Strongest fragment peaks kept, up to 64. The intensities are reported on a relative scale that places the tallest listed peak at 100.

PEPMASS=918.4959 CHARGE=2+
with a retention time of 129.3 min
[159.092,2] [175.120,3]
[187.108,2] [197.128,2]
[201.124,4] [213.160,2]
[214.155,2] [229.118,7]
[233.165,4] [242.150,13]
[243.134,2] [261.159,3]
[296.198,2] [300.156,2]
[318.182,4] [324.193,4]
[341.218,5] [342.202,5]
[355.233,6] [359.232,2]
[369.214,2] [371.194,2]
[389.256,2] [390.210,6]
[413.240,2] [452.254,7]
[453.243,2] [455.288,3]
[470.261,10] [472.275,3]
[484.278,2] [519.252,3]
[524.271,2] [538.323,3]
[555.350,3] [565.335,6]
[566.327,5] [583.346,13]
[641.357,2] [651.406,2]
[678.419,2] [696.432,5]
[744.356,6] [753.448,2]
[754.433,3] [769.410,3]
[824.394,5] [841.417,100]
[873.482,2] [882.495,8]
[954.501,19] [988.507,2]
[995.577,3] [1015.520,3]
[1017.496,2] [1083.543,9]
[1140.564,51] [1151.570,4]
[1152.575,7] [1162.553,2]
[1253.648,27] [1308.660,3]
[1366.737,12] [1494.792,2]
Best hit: EVLQLLGELPPQESQR 99%
PTMs: none
Elemental formula: C80H134N22O27
Theoretical neutral mass: 1834.9789 Da
Precursor mass error: -0.9 ppm
Share of listed intensity explained: 82%
Bonds covered: 12 of 15
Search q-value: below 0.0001
Source protein: ATP-dependent Clp protease (clpC, O67325)
Location: 134-149
Taxon: Aquifex aeolicus
Neutral mass: 1834.977 Da
Order not shown by the fragments: E1-V2, P11-Q12, S14-Q15
Annotated peaks:
- 175.120: y1
- 201.124: a2
- 213.160: internal-VL
- 214.155: internal-LQ-CO
- 229.118: b2
- 242.150: internal-LQ
- 243.134: internal-EL
- 300.156: internal-LGE
- 324.193: b3-H2O
- 341.218: internal-VLQ
- 342.202: b3
- 355.233: internal-LQL
- 390.210: y3
- 413.240: internal-LLGE
- 452.254: b4-H2O
- 470.261: b4
- 519.252: y4
- 555.350: a5
- 565.335: b5-H2O
- 583.346: b5
- 678.419: b6-H2O
- 696.432: b6
- 744.356: y6
- 753.448: b7
- 824.394: y7-NH3
- 841.417: y7
- 882.495: b8
- 954.501: y8
- 995.577: b9
- 1083.543: y9
- 1140.564: y10
- 1253.648: y11
- 1366.737: y12
- 1494.792: y13

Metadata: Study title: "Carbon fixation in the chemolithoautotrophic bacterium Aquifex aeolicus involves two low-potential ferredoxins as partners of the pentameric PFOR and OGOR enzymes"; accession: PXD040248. Sampled organism(s): Aquifex aeolicus. Sample conditions: strain: VF5; material: cells; medium: SME mineral medium with thiosulfate under H2/CO2; time: late exponential phase; extract: total protein extract (5% SDS), S-Trap digestion. The peptides result from digestion with trypsin. Spectra were recorded on Q Exactive using HCD fragmentation.